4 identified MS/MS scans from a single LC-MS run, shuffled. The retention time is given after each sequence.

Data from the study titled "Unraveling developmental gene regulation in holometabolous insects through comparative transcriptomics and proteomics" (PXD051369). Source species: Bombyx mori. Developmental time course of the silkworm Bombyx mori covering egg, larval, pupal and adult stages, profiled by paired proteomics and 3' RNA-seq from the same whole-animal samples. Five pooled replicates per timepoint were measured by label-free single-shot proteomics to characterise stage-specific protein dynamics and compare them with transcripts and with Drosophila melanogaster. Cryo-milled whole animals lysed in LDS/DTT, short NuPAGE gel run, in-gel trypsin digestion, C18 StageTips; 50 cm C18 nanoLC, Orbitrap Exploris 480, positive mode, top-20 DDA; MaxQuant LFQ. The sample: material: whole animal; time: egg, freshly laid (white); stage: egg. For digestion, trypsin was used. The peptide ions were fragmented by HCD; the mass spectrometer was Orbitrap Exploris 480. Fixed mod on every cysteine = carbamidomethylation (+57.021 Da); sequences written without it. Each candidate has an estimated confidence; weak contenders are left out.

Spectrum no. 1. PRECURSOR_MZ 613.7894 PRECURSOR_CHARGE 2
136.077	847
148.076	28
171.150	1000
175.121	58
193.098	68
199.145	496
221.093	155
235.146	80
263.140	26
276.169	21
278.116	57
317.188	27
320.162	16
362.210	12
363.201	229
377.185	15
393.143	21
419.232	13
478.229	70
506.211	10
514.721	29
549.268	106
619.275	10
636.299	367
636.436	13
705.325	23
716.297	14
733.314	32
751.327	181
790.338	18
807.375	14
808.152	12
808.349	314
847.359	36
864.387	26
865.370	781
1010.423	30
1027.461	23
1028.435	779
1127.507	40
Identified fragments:
175.121 y1 +R
276.169 y2 +T
363.201 y3 +S
478.229 y4 +D
549.268 y5 +A
636.299 y6 +S
751.327 y7 +N[+0.9840]
808.349 y8 +G
865.370 y9 +G
1028.435 y10 +Y
514.721 y10++
1127.507 y11 +V
199.145 b2 +VV
362.210 b3 +Y
419.232 b4 +G
864.387 b9
619.275 y6-NH3
733.314 y7-H2O
790.338 y8-H2O
1010.423 y10-H2O
506.211 y10-NH3++
847.359 b9-NH3
171.150 a2
193.098 int YG-CO
221.093 int YG
235.146 int VY-CO
263.140 int VY
278.116 int YGG
320.162 int VYG
377.185 int VYGG
393.143 int YGGN[+0.9840]
136.077 immonium Y
Sequences that fit: {"VVYGGN[+0.9840]SADSTR": "99%"}
Retention time: 31.9 min

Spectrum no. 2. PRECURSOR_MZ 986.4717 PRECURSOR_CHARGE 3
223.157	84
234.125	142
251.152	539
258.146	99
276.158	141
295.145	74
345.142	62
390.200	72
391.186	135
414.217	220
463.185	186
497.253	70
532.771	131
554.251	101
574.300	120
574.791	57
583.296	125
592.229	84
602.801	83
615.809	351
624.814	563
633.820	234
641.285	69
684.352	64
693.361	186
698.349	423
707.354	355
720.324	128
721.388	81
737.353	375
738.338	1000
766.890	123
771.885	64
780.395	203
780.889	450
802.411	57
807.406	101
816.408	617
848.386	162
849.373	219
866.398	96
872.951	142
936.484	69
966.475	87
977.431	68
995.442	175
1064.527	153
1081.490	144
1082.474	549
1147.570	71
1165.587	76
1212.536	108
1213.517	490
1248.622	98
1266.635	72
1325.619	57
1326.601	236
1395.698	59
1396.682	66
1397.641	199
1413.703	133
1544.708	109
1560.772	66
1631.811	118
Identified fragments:
276.158 y2 +EK
391.186 y3 +N[+0.9840]
554.251 y4 +Y
641.285 y5 +S
738.338 y6 +P
866.398 y7 +Q
995.442 y8 +E
1082.474 y9 +S
1213.517 y10 +M
1326.601 y11 +L
1397.641 y12 +A
1544.708 y13 +F
251.152 b2 +LH
414.217 b3 +Y
721.388 b6 +IGH
936.484 b8 +SQ
497.253 b9++ +G
1064.527 b10 +A
532.771 b10++
1165.587 b11 +T
583.296 b11++
1266.635 b12 +T
633.820 b12++
1413.703 b13 +F
707.354 b13++
1560.772 b14 +F
780.889 b14++
1631.811 b15 +A
816.408 b15++
872.951 b16++ +L
258.146 y2-H2O
720.324 y6-H2O
848.386 y7-H2O
849.373 y7-NH3
977.431 y8-H2O
1147.570 b11-H2O
1248.622 b12-H2O
624.814 b12-H2O++
1395.698 b13-H2O
1396.682 b13-NH3
698.349 b13-H2O++
771.885 b14-H2O++
807.406 b15-H2O++
223.157 a2
295.145 int FF
345.142 int SEQ
463.185 int PSYN[+0.9840]
592.229 int PSYN[+0.9840]E
Sequences that fit: {"LHYIGHSQGATTFFALMSEQPSYN[+0.9840]EK": "99%"}
Retention time: 99.8 min

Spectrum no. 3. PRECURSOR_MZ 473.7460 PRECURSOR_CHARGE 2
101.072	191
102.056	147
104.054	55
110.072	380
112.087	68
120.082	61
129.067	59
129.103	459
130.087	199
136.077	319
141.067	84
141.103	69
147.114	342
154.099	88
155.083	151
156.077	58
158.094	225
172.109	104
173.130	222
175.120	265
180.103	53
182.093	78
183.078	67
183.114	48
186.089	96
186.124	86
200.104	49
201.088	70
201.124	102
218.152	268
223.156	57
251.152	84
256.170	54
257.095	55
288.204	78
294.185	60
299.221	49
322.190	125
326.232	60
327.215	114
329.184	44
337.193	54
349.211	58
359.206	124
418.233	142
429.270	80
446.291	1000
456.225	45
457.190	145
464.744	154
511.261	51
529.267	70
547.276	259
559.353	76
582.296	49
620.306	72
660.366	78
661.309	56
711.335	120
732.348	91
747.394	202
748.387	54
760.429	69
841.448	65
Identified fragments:
147.114 y1 +K
218.152 y2 +A
418.233 y4 +AE
547.276 y5 +E
660.366 y6 +L
747.394 y7 +S
200.104 b2 +QA
529.267 b5 +SLE
129.103 y1-H2O
130.087 y1-NH3
201.124 y2-NH3
329.184 y3-H2O
182.093 b2-H2O
183.078 b2-NH3
582.296 b6-H2O
711.335 b7-H2O
101.072 a1
172.109 a2
464.744 precursor-H2O++
102.056 immonium E
Sequences that fit: {"QASLEAEAK": "99%"}
Retention time: 29.8 min

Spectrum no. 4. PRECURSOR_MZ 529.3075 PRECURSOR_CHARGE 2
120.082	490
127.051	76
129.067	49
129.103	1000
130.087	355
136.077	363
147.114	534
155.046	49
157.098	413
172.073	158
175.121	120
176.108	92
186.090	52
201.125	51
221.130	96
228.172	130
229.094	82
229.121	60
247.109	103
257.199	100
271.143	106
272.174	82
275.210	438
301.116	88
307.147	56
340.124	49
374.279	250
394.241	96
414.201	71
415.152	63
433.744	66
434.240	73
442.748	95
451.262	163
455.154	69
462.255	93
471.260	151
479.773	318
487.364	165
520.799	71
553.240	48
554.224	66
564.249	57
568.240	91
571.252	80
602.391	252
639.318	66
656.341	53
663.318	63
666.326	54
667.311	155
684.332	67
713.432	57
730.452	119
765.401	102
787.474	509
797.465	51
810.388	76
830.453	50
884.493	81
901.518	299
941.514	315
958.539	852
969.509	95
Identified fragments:
147.114 y1 +K
275.210 y2 +K
374.279 y3 +V
487.364 y4 +I
602.391 y5 +D
730.452 y6 +Q
787.474 y7 +G
394.241 y7++
901.518 y8 +N
451.262 y8++
958.539 y9 +G
479.773 y9++
157.098 b2 +VG
271.143 b3 +N
571.252 b6 +GQD
684.332 b7 +I
130.087 y1-NH3
257.199 y2-H2O
884.493 y8-NH3
442.748 y8-NH3++
941.514 y9-NH3
471.260 y9-NH3++
553.240 b6-H2O
554.224 b6-NH3
666.326 b7-H2O
667.311 b7-NH3
765.401 b8-H2O
129.103 a2
656.341 a7
520.799 precursor-NH3++
172.073 int GN
186.090 int GQ
201.125 int DI-CO
228.172 int VK
229.094 int GNG
229.121 int DI
301.116 int GQD
414.201 int GQDI
Sequences that fit: {"VGNGQDIVKK": "99%"}
Retention time: 62.0 min